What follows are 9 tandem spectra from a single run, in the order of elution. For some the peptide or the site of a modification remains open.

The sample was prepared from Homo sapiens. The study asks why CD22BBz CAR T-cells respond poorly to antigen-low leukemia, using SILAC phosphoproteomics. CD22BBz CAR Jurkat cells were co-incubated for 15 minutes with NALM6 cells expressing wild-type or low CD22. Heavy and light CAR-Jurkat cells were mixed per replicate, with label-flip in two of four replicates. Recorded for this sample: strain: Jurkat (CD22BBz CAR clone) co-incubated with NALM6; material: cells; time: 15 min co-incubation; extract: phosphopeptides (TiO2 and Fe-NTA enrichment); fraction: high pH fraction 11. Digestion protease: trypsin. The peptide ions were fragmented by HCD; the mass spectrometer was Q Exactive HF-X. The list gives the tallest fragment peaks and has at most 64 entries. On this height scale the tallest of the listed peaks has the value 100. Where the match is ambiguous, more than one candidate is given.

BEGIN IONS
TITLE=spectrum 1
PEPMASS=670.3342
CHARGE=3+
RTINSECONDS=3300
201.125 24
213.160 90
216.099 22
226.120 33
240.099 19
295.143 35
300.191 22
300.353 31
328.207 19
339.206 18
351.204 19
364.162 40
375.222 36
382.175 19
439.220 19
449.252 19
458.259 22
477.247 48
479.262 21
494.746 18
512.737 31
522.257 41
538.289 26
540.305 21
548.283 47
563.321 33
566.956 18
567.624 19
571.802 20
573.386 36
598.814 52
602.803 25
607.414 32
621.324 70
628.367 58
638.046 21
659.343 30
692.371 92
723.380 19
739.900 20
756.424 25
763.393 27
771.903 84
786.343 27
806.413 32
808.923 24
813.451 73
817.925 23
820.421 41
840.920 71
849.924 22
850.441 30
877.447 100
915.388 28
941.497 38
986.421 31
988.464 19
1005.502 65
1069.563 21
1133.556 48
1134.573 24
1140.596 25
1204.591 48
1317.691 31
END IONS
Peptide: VLSS[Phospho]PQLAQQGQGLM[Oxidation]GHR[Label:13C(6)]
Confidence in the match: confident, 98%
Assignments:
| m/z | ion |
|---|---|
| 201.125 | int LS |
| 213.160 | b2 |
| 226.120 | int PQ |
| 300.191 | b3 |
| 339.206 | int PQL |
| 375.222 | y3 |
| 439.220 | y8++ |
| 458.259 | y4-CH4SO |
| 494.746 | y9-NH3++ |
| 522.257 | y4 |
| 602.803 | y11++ |
| 628.367 | y6-CH4SO |
| 659.343 | y12++ |
| 692.371 | y6 |
| 723.380 | y13++ |
| 739.900 | y14-CH4SO++ |
| 756.424 | y7-CH4SO |
| 763.393 | y14-NH3++ |
| 771.903 | y14++ |
| 806.413 | y15-H3PO4++ |
| 820.421 | y7 |
| 849.924 | y16-H3PO4++ |
| 877.447 | y8 |
| 988.464 | y9-NH3 |
| 1005.502 | y9 |
| 1069.563 | y10-CH4SO |
| 1133.556 | y10 |
| 1140.596 | y11-CH4SO |
| 1204.591 | y11 |
| 1317.691 | y12 |

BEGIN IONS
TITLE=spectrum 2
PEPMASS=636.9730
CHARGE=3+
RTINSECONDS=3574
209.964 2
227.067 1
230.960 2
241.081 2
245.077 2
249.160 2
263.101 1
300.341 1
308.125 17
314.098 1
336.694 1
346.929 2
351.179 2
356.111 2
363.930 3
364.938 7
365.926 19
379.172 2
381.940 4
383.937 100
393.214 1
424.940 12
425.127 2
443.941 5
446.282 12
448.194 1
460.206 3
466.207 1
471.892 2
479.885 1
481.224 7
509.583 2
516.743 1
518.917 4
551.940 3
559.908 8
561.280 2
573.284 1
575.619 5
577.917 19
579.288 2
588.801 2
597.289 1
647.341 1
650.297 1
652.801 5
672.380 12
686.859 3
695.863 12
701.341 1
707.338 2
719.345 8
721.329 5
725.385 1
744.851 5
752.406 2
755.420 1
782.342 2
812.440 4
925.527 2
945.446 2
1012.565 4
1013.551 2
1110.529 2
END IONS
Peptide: SGYIPSGHSLGT[Phospho]PEPAPR[Label:13C(6)]
Confidence in the match: fairly confident, 95%
Assignments:
| m/z | ion |
|---|---|
| 308.125 | b3 |
| 336.694 | y6++ |
| 379.172 | int PSGH |
| 446.282 | y4 |
| 466.207 | int PSGHS |
| 579.288 | int PSGHSL |
| 647.341 | y13-H3PO4++ |
| 672.380 | y6 |
| 695.863 | y14-H3PO4++ |
| 744.851 | y14++ |
| 752.406 | y15-H3PO4++ |
| 755.420 | y7-H3PO4 |
| 812.440 | y8-H3PO4 |
| 925.527 | y9-H3PO4 |
| 1110.529 | y10 |

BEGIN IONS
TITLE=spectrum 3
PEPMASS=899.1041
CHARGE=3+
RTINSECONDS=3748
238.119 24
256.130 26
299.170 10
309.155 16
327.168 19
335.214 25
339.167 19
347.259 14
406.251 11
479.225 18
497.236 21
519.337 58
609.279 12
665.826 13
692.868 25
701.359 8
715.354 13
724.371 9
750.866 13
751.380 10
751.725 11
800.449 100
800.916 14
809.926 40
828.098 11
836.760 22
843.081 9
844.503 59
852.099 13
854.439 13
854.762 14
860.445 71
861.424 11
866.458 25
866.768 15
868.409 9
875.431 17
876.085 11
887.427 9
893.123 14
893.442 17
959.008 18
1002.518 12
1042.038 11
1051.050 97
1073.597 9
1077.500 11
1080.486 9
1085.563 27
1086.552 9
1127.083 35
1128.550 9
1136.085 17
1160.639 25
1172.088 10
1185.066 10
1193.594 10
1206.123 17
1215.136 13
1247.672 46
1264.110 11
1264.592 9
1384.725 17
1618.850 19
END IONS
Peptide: APSATS[Phospho]PSGQLPHHSSTQPLDLAPGR[Label:13C(6)]
Confidence in the match: confident, 98%
Assignments:
| m/z | ion |
|---|---|
| 238.119 | b3-H2O |
| 256.130 | b3 |
| 299.170 | a4 |
| 309.155 | b4-H2O |
| 327.168 | b4 |
| 335.214 | y3 |
| 406.251 | y4 |
| 497.236 | b6-H3PO4 |
| 519.337 | y5 |
| 692.868 | y13++ |
| 800.916 | y15-H2O++ |
| 809.926 | y15++ |
| 844.503 | y8 |
| 866.458 | y16++ |
| 875.431 | y25+++ |
| 959.008 | y18++ |
| 1002.518 | y19++ |
| 1042.038 | y20-H2O++ |
| 1051.050 | y20++ |
| 1073.597 | y10 |
| 1080.486 | b21-NH3++ |
| 1085.563 | y21-H3PO4++ |
| 1136.085 | y22-H3PO4++ |
| 1160.639 | y11 |
| 1185.066 | y22++ |
| 1247.672 | y12 |
| 1264.110 | y24++ |
| 1384.725 | y13 |
| 1618.850 | y15 |

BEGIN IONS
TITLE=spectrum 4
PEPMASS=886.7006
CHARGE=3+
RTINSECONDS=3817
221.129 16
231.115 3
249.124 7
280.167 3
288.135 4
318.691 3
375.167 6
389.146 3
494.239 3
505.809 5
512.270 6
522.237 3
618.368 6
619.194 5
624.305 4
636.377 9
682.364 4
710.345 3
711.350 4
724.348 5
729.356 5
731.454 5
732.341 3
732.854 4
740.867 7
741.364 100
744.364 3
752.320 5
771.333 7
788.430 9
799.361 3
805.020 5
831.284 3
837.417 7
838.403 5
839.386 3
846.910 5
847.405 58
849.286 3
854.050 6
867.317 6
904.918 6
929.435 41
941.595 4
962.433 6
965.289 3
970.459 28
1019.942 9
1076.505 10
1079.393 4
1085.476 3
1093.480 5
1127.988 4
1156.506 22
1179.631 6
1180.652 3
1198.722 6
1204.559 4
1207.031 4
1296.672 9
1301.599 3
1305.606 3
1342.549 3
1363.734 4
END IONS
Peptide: FTGS[Phospho]FDDDPDPHR[Label:13C(6)]DPYGEEVDR[Label:13C(6)]
Confidence in the match: confident, 99%
Assignments:
| m/z | ion |
|---|---|
| 221.129 | a2 |
| 231.115 | b2-H2O |
| 249.124 | b2 |
| 288.135 | b3-H2O |
| 375.167 | b4-H3PO4 |
| 512.270 | int DPHR[Label:13C(6)] |
| 522.237 | b5-H3PO4 |
| 624.305 | y10++ |
| 710.345 | y6 |
| 724.348 | int PDPHR[Label:13C(6)]D |
| 732.854 | y12-NH3++ |
| 741.364 | y12++ |
| 838.403 | y14-H2O++ |
| 847.405 | y14++ |
| 867.317 | b8-H3PO4 |
| 904.918 | y15++ |
| 962.433 | y16++ |
| 965.289 | b8 |
| 970.459 | y8 |
| 1019.942 | y17++ |
| 1079.393 | b10-H3PO4 |
| 1093.480 | y18++ |
| 1127.988 | y19-H3PO4++ |
| 1156.506 | y20-H3PO4++ |
| 1207.031 | y21-H3PO4++ |

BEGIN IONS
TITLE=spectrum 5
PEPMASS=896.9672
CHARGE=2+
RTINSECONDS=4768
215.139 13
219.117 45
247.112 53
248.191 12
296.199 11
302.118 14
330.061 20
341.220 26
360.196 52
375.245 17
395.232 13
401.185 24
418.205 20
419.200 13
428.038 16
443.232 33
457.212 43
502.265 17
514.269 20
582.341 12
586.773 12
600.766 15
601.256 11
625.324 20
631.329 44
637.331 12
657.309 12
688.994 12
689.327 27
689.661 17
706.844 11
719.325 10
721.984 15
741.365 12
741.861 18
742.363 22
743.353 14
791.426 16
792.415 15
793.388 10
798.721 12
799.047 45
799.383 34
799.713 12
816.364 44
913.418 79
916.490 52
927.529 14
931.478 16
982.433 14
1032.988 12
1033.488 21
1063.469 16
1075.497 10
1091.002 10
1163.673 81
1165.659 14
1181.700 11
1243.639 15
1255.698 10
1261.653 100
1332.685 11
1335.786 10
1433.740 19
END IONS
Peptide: M[Oxidation]VITAPPVTNQPVT[Phospho]PK[Label:2H(4)]
Confidence in the match: fairly confident, 90%
Assignments:
| m/z | ion |
|---|---|
| 219.117 | a2 |
| 247.112 | b2 |
| 248.191 | y2 |
| 296.199 | b3-CH4SO |
| 360.196 | b3 |
| 395.232 | int PPVT |
| 443.232 | b4-H2O |
| 514.269 | b5-H2O |
| 582.341 | y11-H3PO4++ |
| 625.324 | y5 |
| 631.329 | y11++ |
| 637.331 | int PPVTNQ |
| 1163.673 | y11-H3PO4 |
| 1243.639 | y11-H2O |
| 1261.653 | y11 |
| 1332.685 | y12 |
| 1433.740 | y13 |

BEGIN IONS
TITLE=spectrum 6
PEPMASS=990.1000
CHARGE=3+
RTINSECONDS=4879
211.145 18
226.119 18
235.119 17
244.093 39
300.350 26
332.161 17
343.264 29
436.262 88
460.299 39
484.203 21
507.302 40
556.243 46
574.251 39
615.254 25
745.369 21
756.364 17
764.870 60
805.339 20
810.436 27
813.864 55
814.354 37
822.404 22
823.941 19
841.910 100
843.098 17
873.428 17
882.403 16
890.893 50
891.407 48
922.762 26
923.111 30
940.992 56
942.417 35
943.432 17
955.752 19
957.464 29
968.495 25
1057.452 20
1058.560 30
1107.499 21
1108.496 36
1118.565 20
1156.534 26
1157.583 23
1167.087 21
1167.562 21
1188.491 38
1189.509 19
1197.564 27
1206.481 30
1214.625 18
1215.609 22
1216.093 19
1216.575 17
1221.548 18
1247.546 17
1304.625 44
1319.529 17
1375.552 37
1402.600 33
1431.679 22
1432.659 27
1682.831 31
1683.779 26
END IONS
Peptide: M[Oxidation]PETVPQEEMPGPPLNSES[Phospho]GEEAPTGR[Label:13C(6)]
Confidence in the match: leaning, 80%
Competing matches: M[Oxidation]PETVPQEEMPGPPLNS[Phospho]ESGEEAPTGR[Label:13C(6)] (doubtful, 10%)
Localization is not certain.
Assignments (top candidate):
| m/z | ion |
|---|---|
| 436.262 | y4 |
| 484.203 | int PQEE |
| 507.302 | y5 |
| 556.243 | b5-H2O |
| 574.251 | b5 |
| 764.870 | y15-H3PO4++ |
| 805.339 | y15-NH3++ |
| 813.864 | y15++ |
| 822.404 | y8 |
| 841.910 | y17-H3PO4++ |
| 890.893 | y17++ |
| 1057.452 | b9 |
| 1107.499 | y11-H3PO4 |
| 1188.491 | b10 |
| 1189.509 | y22-NH3++ |
| 1221.548 | y12-H3PO4 |
| 1247.546 | y23++ |
| 1319.529 | y12 |
| 1402.600 | y26-NH3++ |
| 1431.679 | y14-H3PO4 |
| 1682.831 | y17-H3PO4 |

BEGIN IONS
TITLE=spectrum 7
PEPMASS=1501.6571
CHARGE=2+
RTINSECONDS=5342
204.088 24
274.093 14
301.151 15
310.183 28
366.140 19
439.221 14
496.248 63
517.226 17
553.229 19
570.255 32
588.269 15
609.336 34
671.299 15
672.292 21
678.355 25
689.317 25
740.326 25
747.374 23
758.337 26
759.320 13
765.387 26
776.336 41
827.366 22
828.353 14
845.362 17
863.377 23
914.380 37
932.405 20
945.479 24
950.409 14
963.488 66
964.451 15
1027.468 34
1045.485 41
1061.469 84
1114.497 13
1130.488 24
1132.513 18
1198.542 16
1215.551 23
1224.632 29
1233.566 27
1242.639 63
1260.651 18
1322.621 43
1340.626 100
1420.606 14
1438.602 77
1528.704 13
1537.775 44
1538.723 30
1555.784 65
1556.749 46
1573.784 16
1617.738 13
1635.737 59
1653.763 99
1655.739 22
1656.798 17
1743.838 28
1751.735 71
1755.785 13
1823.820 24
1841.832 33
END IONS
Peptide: NSVDTATSSSLSTPSEPLS[Phospho]PTSS[Phospho]LGEER[Label:13C(6)]
Confidence in the match: leaning, 65%
Competing matches: NSVDTATSSSLSTPSEPLS[Phospho]PT[Phospho]SSLGEER[Label:13C(6)] (doubtful, 15%); NSVDTATSSSLSTPSEPLS[Phospho]PTS[Phospho]SLGEER[Label:13C(6)] (doubtful, 15%)
Localization is not certain.
Assignments (top candidate):
| m/z | ion |
|---|---|
| 301.151 | b3 |
| 310.183 | y2 |
| 439.221 | y3 |
| 496.248 | y4 |
| 517.226 | b5 |
| 570.255 | b6-H2O |
| 588.269 | b6 |
| 609.336 | y5 |
| 671.299 | b7-H2O |
| 672.292 | b7-NH3 |
| 678.355 | y6-H3PO4 |
| 689.317 | b7 |
| 758.337 | b8-H2O |
| 759.320 | b8-NH3 |
| 765.387 | y7-H3PO4 |
| 776.336 | b8 |
| 827.366 | y15-H3PO4++ |
| 845.362 | b9-H2O |
| 863.377 | b9 |
| 932.405 | b10-H2O |
| 950.409 | b10 |
| 963.488 | y9-H3PO4 |
| 1045.485 | b11-H2O |
| 1061.469 | y9 |
| 1130.488 | y10-H3PO4 |
| 1132.513 | b12-H2O |
| 1233.566 | b13-H2O |
| 1340.626 | y12-H3PO4 |
| 1420.606 | y12-H2O |
| 1438.602 | y12 |
| 1653.763 | y15-H3PO4 |
| 1751.735 | y15 |
| 1841.832 | y17-H3PO4 |

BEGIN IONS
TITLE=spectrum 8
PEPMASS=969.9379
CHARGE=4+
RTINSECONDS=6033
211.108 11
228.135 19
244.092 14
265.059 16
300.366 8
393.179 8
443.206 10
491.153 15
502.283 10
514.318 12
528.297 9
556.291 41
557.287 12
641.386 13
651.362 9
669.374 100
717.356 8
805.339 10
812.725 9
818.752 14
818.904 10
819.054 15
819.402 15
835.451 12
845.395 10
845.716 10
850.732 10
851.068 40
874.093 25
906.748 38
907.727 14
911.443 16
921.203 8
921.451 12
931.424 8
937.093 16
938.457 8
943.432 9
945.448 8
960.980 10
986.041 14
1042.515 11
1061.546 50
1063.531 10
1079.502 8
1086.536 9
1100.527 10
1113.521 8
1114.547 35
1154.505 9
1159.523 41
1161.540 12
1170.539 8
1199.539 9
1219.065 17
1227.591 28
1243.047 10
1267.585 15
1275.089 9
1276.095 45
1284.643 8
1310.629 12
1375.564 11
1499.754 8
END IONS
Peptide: SFAHLLPS[Phospho]PEPS[Phospho]PEGSYVGQHSQGLGGHYADSYLK[Label:2H(4)]
Confidence in the match: leaning, 80%
Competing matches: SFAHLLPS[Phospho]PEPSPEGS[Phospho]YVGQHSQGLGGHYADSYLK[Label:2H(4)] (doubtful, 5%)
Localization is not certain.
Assignments (top candidate):
| m/z | ion |
|---|---|
| 228.135 | int GLG |
| 265.059 | int PS[Phospho] |
| 443.206 | b4 |
| 491.153 | int PS[Phospho]PE |
| 514.318 | y4 |
| 528.297 | a5 |
| 556.291 | b5 |
| 651.362 | b6-H2O |
| 669.374 | b6 |
| 818.904 | y15++ |
| 819.402 | y15++ M+1 |
| 835.451 | b8-H3PO4 |
| 906.748 | y25+++ |
| 911.443 | y17++ |
| 945.448 | parent-H3PO4++++ |
| 960.980 | y18++ |
| 1042.515 | y19++ |
| 1061.546 | b10-H3PO4 |
| 1114.547 | y10 |
| 1159.523 | b10 |
| 1170.539 | y22-NH3++ |
| 1219.065 | y23-NH3++ |
| 1227.591 | y23++ |
| 1284.643 | y12 |
| 1310.629 | y25-H3PO4++ |
| 1499.754 | y14 |

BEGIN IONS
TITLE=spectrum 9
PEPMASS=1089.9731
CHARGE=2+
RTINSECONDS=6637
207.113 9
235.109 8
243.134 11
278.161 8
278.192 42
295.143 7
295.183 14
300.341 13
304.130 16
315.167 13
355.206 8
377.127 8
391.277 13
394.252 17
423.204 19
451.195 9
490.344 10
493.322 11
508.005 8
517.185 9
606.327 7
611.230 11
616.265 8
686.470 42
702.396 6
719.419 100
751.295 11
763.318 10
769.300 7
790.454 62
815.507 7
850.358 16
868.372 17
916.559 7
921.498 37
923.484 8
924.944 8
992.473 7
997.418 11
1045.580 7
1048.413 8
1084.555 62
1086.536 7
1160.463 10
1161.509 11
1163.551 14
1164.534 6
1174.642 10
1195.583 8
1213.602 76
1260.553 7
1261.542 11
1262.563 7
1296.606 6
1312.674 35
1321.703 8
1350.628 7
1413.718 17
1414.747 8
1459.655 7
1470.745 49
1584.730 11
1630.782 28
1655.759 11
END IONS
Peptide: AYS[Phospho]FC[Carbamidomethyl]GTVEYMAPEVVNR[Label:13C(6)]
Confidence in the match: confident, 99%
Assignments:
| m/z | ion |
|---|---|
| 207.113 | a2 |
| 235.109 | b2 |
| 295.183 | y2 |
| 304.130 | b3-H3PO4 |
| 394.252 | y3 |
| 451.195 | b4-H3PO4 |
| 493.322 | y4 |
| 611.230 | b5-H3PO4 |
| 702.396 | y6-NH3 |
| 719.419 | y6 |
| 769.300 | b7-H3PO4 |
| 790.454 | y7 |
| 868.372 | b8-H3PO4 |
| 921.498 | y8 |
| 997.418 | b9-H3PO4 |
| 1084.555 | y9 |
| 1195.583 | y10-H2O |
| 1213.602 | y10 |
| 1312.674 | y11 |
| 1413.718 | y12 |
| 1470.745 | y13 |
| 1630.782 | y14 |